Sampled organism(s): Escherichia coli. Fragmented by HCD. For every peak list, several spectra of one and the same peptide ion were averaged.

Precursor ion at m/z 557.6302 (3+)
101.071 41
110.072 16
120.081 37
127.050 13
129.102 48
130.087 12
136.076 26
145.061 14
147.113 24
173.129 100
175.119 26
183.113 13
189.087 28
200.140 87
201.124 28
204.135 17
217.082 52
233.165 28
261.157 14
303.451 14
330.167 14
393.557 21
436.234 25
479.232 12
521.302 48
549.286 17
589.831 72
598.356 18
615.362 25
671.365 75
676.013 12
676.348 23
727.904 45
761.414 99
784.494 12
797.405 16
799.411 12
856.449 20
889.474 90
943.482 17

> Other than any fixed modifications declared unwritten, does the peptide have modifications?
None to report.

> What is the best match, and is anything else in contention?
1. SELYHGNRVPFVPR [very strong, 99%]

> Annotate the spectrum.
| m/z | ion |
|---|---|
| 175.12 | y1 |
| 615.36 | y5 |
| 521.30 | y9²⁺ |
| 589.83 | y10²⁺ |
| 671.37 | y11²⁺ |
| 727.90 | y12²⁺ |
| 217.08 | b2 |
| 330.17 | b3 |
| 479.23 | b8²⁺ |
| 189.09 | a2 |
| 110.07 | imm(H) |
| 120.08 | imm(F) |
| 136.08 | imm(Y) |

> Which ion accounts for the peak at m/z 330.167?
The peak at m/z 330.167 is b3: the first 3 residues (SEL), charge 1+.

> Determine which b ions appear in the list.
b2, b3 and b8.

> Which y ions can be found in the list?
y1, y5, y9, y10, y11 and y12.